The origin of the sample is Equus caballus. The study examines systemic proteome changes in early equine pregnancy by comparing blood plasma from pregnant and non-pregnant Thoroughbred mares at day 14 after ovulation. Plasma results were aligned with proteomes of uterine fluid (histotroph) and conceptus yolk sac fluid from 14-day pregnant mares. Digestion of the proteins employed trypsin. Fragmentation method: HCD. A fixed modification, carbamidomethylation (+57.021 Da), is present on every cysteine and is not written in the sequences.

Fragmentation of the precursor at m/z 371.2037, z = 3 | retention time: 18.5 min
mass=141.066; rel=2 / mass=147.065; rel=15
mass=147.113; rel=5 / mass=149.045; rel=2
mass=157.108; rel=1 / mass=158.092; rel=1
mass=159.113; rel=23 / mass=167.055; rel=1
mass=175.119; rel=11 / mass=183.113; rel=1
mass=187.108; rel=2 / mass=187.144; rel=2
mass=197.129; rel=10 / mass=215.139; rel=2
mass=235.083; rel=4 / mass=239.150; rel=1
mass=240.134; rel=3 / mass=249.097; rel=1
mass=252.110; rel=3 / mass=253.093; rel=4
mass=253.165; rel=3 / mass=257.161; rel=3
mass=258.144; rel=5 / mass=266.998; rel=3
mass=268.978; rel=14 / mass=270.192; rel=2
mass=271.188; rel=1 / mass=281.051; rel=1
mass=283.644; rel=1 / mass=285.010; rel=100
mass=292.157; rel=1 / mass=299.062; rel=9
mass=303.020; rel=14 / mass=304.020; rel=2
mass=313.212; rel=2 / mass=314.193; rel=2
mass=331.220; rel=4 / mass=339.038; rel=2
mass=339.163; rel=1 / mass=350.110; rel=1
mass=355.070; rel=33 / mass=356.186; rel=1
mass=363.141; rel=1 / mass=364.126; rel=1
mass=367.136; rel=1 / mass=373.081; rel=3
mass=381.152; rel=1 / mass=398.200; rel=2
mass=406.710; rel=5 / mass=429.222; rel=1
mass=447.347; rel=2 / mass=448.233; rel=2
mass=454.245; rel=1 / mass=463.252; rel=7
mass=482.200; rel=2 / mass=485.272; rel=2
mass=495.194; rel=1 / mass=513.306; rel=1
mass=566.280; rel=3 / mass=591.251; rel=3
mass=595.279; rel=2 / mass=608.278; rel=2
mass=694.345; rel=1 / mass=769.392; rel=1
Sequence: SVITQHDRR [confident, 99%]
Theoretical neutral mass: 1110.5894 Da
Explained intensity: 20%
Bonds covered: 6 of 8
Source protein: UDP-GlcNAc:betaGal beta-1,3-N-acetylglucosaminyltransferase 7 (B3GNT7, A0A9L0TIB7)
Position in protein: 254-262
Species: Equus caballus
Stretches of unproven order: S1-V2, H6-D7
Fragment annotation:
* 157.108 = y1-H2O
* 158.092 = y1-NH3
* 159.113 = a2
* 175.119 = y1
* 187.108 = b2
* 283.644 = y4-NH3++
* 292.157 = y4++
* 313.212 = y2-H2O
* 314.193 = y2-NH3
* 331.220 = y2
* 356.186 = y5++
* 398.200 = y6-NH3++
* 406.710 = y6++
* 429.222 = y3-NH3
* 454.245 = y7-H2O++
* 463.252 = y7++
* 566.280 = y4-NH3
* 694.345 = y5-NH3